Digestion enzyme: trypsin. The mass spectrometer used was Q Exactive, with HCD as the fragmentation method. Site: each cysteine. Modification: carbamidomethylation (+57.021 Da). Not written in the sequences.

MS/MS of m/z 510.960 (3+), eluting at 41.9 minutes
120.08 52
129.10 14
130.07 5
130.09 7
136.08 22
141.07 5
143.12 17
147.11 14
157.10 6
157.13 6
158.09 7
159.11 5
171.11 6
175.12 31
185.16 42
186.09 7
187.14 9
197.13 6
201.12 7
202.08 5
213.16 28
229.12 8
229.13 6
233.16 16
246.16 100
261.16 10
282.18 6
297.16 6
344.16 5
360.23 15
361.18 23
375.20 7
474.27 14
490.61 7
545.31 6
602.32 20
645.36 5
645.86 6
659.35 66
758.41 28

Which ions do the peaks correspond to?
[(120.08, "immonium F"), (129.10, "int VG-CO"), (157.10, "int VG"), (158.09, "y1-NH3"), (175.12, "y1"), (185.16, "a2"), (186.09, "int GGA"), (201.12, "int ID-CO"), (202.08, "int NS"), (213.16, "b2"), (229.12, "int ID"), (229.13, "y2-NH3"), (233.16, "int FL-CO"), (246.16, "y2"), (261.16, "int FL"), (344.16, "y3-NH3"), (360.23, "b3"), (361.18, "y3"), (375.20, "int FLN"), (474.27, "y4"), (545.31, "y5"), (602.32, "y6"), (659.35, "y7"), (758.41, "y8")]

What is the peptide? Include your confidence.
LVFLNSVVGGAIDAR
Confidence: confident, 99%
Not ruled out: none found

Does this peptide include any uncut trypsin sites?
No site was missed.

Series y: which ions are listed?
y1, y2, y3, y4, y5, y6, y7 and y8.

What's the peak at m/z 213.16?
It is b2 at m/z 213.16: the first 2 residues (LV), charge 1+.